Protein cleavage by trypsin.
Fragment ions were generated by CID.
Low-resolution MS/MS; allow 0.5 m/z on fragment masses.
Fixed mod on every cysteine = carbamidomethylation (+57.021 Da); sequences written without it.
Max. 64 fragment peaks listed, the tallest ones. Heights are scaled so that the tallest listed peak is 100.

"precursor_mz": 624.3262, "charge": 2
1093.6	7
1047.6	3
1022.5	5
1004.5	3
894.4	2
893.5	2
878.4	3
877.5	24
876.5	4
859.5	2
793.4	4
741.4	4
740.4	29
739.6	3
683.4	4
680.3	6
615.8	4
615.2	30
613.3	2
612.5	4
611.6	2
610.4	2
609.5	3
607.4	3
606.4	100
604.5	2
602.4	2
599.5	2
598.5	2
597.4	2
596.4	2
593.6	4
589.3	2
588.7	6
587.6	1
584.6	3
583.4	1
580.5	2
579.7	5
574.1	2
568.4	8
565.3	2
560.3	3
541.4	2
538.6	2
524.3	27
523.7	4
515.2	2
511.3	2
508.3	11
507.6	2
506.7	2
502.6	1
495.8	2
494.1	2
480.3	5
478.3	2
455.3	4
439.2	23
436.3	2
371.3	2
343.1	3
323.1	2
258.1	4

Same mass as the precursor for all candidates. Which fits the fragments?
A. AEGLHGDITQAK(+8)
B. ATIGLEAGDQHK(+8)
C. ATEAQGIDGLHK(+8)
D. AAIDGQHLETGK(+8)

Option A: AEGLHGDITQAK(+8). Match counts for b and y ions: 20 for A, 4 for B, 3 for C and 5 for D.

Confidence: 99%
Fragment assignments: parent-H2O 2+ = 615.2, y7 = 740.4, y10 2+ = 524.3, y8 = 877.5, y8 2+ = 439.2, b5 = 508.3, y5 = 568.4, b11 = 1093.6, b7 = 680.3, b10 = 1022.5, a5 = 480.3, y4 = 455.3, b8 = 793.4, b3 = 258.1, b9-H2O = 876.5, y6 = 683.4, y7 M+1 = 741.4, b10-H2O = 1004.5, y10 = 1047.6, y8 M+1 = 878.4, y8-H2O = 859.5, b9 = 894.4, b6 = 565.3